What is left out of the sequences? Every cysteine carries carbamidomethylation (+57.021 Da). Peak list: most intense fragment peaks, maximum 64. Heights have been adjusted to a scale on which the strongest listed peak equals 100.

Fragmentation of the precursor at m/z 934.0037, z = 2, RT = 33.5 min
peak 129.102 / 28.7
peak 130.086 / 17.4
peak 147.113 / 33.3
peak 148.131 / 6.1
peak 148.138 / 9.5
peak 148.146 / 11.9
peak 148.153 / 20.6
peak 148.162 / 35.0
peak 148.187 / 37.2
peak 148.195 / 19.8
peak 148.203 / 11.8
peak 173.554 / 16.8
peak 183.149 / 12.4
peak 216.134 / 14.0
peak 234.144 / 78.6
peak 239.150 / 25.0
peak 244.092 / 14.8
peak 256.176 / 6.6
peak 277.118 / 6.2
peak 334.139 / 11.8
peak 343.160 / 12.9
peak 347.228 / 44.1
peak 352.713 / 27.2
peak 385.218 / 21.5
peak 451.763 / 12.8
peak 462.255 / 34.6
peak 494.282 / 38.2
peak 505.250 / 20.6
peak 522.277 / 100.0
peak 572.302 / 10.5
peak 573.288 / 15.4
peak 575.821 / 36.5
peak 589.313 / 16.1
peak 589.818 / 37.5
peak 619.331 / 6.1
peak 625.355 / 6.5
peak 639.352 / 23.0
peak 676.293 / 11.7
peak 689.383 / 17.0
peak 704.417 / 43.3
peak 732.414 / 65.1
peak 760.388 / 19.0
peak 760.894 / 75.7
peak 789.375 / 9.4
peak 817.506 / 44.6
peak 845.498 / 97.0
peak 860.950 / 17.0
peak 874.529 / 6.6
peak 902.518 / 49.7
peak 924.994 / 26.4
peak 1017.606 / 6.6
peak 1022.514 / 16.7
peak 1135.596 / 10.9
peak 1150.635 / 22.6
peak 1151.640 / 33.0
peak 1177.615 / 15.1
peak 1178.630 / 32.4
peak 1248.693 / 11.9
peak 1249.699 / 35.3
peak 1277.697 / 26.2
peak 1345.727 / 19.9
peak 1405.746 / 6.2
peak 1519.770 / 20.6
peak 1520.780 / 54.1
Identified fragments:
- y1 +K, 147.113
- y2 +S, 234.144
- y3 +L, 347.228
- y4 +D, 462.255
- y6 +VQ, 689.383
- y9 +GP[+15.9949]Y, 1022.514
- y10 +L, 1135.596
- y12 +PI, 1345.727
- b2 +VR, 256.176
- b3 +E, 385.218
- b4 +H, 522.277
- b5 +P, 619.331
- b6 +I, 732.414
- b7 +L, 845.498
- b8 +G, 902.518
- b8++, 451.763
- b10 +P[+15.9949]Y, 1178.630
- b10++, 589.818
- b11 +V, 1277.697
- b11++, 639.352
- b12 +Q, 1405.746
- b13 +D, 1520.780
- b13++, 760.894
- b15++ +LS, 860.950
- y1-H2O, 129.102
- y1-NH3, 130.086
- y2-H2O, 216.134
- y5-H2O, 572.302
- y5-NH3, 573.288
- b2-NH3, 239.150
- b4-NH3, 505.250
- a4, 494.282
- a6, 704.417
- a7, 817.506
- a8, 874.529
- a10, 1150.635
- a11, 1249.699
- p-H2O++, 924.994
- internal-QD, 244.092
- internal-P[+15.9949]Y, 277.118
- internal-GP[+15.9949]Y, 334.139
- internal-VQD, 343.160
ID: VREHPILGP[+15.9949]YVQDLSK
Probability correct: 0.75
Measured neutral mass: 1865.993 Da

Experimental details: The sample material stems from Homo sapiens. Crosslinking mass spectrometry of purified recombinant human KIF1C-GFP to probe intramolecular autoinhibitory contacts between motor domain and stalk. KIF1C was crosslinked alone at physiological salt, alone at high salt, or together with the PTPN21 FERM domain, using BS3 or EDC crosslinkers. Sample conditions: material: purified recombinant KIF1C-GFP with PTPN21 FERM domain; treatment: PTPN21 FERM domain; salt: 150 mM NaCl. enzyme=trypsin. Data acquired on Orbitrap Fusion.